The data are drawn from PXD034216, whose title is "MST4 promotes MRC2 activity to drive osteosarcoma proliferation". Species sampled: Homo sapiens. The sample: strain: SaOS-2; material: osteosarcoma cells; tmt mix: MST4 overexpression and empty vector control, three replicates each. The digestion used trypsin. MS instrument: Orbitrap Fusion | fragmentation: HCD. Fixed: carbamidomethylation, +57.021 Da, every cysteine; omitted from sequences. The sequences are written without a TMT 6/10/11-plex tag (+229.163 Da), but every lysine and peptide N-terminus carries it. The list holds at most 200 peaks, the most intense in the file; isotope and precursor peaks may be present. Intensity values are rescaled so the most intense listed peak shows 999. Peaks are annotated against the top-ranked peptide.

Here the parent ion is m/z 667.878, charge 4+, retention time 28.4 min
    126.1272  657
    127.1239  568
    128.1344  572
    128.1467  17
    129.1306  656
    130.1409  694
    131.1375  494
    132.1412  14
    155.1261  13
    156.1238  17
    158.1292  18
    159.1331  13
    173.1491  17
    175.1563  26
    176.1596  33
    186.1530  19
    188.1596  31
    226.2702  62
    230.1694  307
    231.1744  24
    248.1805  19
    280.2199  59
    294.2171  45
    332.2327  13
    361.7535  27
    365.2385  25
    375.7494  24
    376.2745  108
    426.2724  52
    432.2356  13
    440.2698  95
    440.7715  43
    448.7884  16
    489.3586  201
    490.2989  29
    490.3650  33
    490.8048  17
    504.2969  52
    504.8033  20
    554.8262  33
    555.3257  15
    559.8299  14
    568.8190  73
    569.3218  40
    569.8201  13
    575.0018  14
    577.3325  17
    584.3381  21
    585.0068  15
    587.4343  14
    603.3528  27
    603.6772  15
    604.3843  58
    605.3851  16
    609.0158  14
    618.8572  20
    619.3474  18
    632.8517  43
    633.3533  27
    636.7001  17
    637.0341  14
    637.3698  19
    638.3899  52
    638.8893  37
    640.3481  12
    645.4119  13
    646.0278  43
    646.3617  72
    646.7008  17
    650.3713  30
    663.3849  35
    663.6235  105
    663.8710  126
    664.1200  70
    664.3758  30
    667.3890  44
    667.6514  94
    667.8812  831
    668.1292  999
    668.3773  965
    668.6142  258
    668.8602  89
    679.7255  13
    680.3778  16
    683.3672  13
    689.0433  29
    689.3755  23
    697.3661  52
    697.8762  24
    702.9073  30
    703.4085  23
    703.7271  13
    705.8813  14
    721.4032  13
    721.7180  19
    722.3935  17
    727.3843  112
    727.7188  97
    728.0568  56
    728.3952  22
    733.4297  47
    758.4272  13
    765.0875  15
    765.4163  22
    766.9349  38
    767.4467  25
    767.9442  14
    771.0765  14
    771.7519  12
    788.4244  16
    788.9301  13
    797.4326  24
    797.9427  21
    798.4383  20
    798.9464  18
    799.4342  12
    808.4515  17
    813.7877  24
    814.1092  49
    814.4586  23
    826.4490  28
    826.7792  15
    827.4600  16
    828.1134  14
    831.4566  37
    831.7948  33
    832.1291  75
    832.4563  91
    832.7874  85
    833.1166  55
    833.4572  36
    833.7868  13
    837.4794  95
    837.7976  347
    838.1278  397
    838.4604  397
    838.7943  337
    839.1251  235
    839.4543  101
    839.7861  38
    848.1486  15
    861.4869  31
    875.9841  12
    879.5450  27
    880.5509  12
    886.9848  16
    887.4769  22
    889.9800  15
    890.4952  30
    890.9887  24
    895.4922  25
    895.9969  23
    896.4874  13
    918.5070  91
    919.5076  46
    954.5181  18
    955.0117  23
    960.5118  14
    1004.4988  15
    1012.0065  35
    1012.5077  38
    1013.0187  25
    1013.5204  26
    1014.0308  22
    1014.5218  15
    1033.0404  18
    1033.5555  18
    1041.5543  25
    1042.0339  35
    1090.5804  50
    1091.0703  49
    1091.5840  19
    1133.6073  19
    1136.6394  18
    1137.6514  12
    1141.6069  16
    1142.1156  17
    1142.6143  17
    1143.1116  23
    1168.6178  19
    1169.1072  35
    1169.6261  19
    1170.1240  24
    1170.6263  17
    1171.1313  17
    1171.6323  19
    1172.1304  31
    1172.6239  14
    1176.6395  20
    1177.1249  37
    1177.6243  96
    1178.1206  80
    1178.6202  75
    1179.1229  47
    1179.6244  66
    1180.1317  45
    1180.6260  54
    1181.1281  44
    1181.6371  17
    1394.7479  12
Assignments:
y1	376.2745
y2	489.3586
y3	604.3843
y4	733.4297
y5	861.4869
y6	918.5070
y7^2+	638.3899
y8^2+	702.9073
y9^2+	766.9349
y10^2+	831.4566
y11^2+	895.4922
y12^3+	640.3481
y13^2+	1041.5543
b1	587.4343
b1^2+	294.2171
b2^2+	375.7494
b3	879.5450
b3^2+	440.2698
b4^2+	504.2969
b5	1136.6394
b5^2+	568.8190
b6^2+	632.8517
b7^2+	697.3661
b8^3+	584.3381
b9^3+	603.3528
b10^3+	646.0278
b11^3+	689.0433
b12^2+	1090.5804
b12^3+	727.3843
b13^3+	765.0875
y9-17^2+	758.4272
y11-17^2+	886.9848
y13-17^2+	1033.0404
precursor-18^4+	663.3849
precursor-17^4+	663.6235
precursor^4+	667.8812
tag ion	230.1694
reporter	126.1272
reporter	127.1239
reporter	128.1344
reporter	129.1306
reporter	130.1409
reporter	131.1375
reporter isotope	132.1412
tag ion isotope	231.1744
b3^2+ isotope	440.7715
y2 isotope	490.3650
b4^2+ isotope	504.8033
b5^2+ isotope	569.3218
b5^2+ 2nd isotope	569.8201
y3 isotope	605.3851
b6^2+ isotope	633.3533
y7^2+ isotope	638.8893
b10^3+ isotope	646.3617
b10^3+ 2nd isotope	646.7008
precursor-17^4+ isotope	663.8710
precursor-17^4+ 2nd isotope	664.1200
precursor-17^4+ 3rd isotope	664.3758
precursor^4+ isotope	668.1292
precursor^4+ 2nd isotope	668.3773
b11^3+ isotope	689.3755
y8^2+ isotope	703.4085
b12^3+ isotope	727.7188
b12^3+ 2nd isotope	728.0568
b12^3+ 3rd isotope	728.3952
b13^3+ isotope	765.4163
b3 isotope	880.5509
y11^2+ isotope	895.9969
y6 isotope	919.5076
b5 isotope	1137.6514
Possible sequences:
* KYEQEQEKGQEDLK	99%
PTMs: only the fixed ones; Chemical formula: C106[13C]16H198N24[15N]4O37; Monoisotopic mass: 2667.4891 Da; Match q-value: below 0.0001; Protein: Translation initiation factor IF-2, mitochondrial (MTIF2, P46199); Protein's organism: Homo sapiens; Order taken from the database: none